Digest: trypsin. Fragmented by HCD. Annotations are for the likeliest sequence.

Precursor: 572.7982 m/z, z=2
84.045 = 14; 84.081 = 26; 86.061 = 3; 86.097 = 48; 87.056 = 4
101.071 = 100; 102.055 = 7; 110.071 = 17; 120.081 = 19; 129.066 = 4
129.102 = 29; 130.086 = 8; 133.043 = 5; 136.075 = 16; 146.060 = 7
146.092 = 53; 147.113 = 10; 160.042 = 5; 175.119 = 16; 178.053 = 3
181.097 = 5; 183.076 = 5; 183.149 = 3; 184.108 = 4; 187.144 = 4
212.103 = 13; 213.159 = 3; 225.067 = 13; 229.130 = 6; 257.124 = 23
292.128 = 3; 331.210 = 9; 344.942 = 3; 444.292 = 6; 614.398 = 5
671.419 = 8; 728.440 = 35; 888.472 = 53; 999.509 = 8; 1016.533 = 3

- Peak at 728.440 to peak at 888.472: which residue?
  The two peaks differ by 160.032; this matches cysteine (C) with carbamidomethylation, residue mass 160.031.

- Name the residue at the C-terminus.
  Arginine [R].

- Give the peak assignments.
  175.119 y1
331.210 y3
444.292 y4
614.398 y6
671.419 y7
728.440 y8
888.472 y9
1016.533 y10
129.066 b1
257.124 b2
999.509 y10-NH3
101.071 a1
229.130 a2
84.045 imm(Q-NH3)
86.097 imm(L/I)
133.043 imm(C(cam))

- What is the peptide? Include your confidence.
  1. [Carbamidomethyl]-AQC[Carbamidomethyl]GGGLLGVR - highly likely, 90%

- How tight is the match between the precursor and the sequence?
  The error is 0.0 ppm relative to the theoretical m/z of 572.7982.

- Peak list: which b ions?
  b1 and b2.